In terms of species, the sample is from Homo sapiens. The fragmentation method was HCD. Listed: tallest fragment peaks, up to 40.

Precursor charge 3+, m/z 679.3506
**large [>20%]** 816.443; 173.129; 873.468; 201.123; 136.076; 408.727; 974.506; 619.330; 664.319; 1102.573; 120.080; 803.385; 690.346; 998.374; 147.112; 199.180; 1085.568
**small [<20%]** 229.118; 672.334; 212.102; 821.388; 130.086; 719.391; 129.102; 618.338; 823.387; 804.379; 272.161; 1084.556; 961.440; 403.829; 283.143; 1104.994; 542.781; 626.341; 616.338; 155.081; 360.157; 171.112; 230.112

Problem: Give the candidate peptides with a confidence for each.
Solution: SLAM(ox)TGLMLGATGPTETQIK (0.98)

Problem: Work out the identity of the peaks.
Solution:
* 129.102 = y1-18
* 130.086 = y1-17
* 147.112 = y1
* 155.081 = int GP
* 171.112 = int GL
* 173.129 = a2
* 201.123 = b2
* 212.102 = int TQ-18
* 230.112 = int TQ
* 272.161 = b3
* 408.727 = y7^2
* 542.781 = y11-18^2
* 618.338 = y5
* 672.334 = b7-18
* 690.346 = b7
* 719.391 = y6
* 803.385 = b8-18
* 816.443 = y7
* 821.388 = b8
* 873.468 = y8
* 974.506 = y9
* 1084.556 = y11-18
* 1102.573 = y11